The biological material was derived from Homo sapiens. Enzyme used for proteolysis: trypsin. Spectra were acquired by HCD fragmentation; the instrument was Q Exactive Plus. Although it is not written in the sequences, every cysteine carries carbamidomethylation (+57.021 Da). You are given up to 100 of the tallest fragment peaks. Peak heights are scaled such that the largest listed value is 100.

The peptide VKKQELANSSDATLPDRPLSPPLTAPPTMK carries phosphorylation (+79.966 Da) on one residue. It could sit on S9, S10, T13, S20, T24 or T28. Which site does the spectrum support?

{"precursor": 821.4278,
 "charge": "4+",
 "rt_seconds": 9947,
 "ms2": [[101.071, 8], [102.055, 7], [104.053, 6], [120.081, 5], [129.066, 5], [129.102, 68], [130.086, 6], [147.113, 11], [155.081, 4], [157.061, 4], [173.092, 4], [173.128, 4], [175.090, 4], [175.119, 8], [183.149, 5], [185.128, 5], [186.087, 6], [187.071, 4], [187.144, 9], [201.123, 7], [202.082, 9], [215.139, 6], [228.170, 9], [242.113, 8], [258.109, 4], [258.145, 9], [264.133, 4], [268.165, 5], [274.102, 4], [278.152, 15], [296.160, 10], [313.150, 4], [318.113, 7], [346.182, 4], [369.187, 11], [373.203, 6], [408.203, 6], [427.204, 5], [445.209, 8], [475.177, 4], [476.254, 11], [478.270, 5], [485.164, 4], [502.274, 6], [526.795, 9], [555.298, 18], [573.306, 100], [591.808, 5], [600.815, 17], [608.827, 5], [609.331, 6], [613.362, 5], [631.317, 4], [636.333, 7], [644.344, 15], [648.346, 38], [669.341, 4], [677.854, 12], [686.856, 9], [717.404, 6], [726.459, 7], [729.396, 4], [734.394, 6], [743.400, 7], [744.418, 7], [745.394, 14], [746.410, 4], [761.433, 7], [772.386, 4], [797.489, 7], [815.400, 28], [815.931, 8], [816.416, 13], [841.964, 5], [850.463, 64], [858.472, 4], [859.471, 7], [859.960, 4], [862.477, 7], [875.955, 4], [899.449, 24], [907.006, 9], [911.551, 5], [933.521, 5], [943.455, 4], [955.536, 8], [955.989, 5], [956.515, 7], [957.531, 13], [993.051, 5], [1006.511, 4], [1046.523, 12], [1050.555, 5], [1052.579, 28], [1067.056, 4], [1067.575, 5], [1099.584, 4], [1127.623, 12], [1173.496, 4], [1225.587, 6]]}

y10 2+ at 526.795, y7 at 745.394 and y10 at 1052.579 can be matched with the modification on S20, but not with it on T24. Localization to S20 is in line with b13 2+ at 686.856, b14 2+ at 743.400 and y16 2+ at 899.449; localization to T13 is not. Compatible with y5 at 573.306, y6 at 644.344 and y10 at 1052.579: S20. Not compatible: T28. S20 carries the modification: VKKQELANSSDATLPDRPLS(+79.97)PPLTAPPTMK.

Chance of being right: 0.99
Labelled peaks: y5 573.306 | y1-H2O 129.102 | y16-H3PO4 2+ 850.463 | y10 1052.579 | y16 2+ 899.449 | y5-H2O 555.298 | b11 2+ 600.815 | y6 644.344 | y2 278.152 | y7 745.394 | y18-H3PO4 2+ 957.531 | b13-H2O 2+ 677.854 | y4 476.254 | PDR internal 369.187 | y1 147.113 | PPT internal 296.160 | y10 2+ 526.795 | b13 2+ 686.856 | TL-CO internal 187.144 | NS internal 202.082 | b2 228.170 | y17-H3PO4 2+ 907.006 | y9 955.536 | immonium Q 101.071 | b14 2+ 743.400 | b12 2+ 636.333 | b7 797.489 | b6 726.459 | immonium E 102.055 | y14-H3PO4 2+ 744.418 | AN internal 186.087 | TL internal 215.139 | b14-H2O 2+ 734.394 | y7 2+ 373.203 | y1-NH3 130.086 | immonium M 104.053 | y17 2+ 955.989 | y19-H3PO4 2+ 993.051 | LA internal 185.128 | b10-H2O 1067.575 | y9 2+ 478.270 | b11-H2O 2+ 591.808 | PPTM internal 427.204 | b5 613.362 | y20-H3PO4 2+ 1050.555 | y18 2+ 1006.511 | AT-H2O internal 155.081 | y8 858.472 | QE internal 258.109 | SDA internal 274.102 | b20-H3PO4 2+ 1067.056 | AT internal 173.092 | DA internal 187.071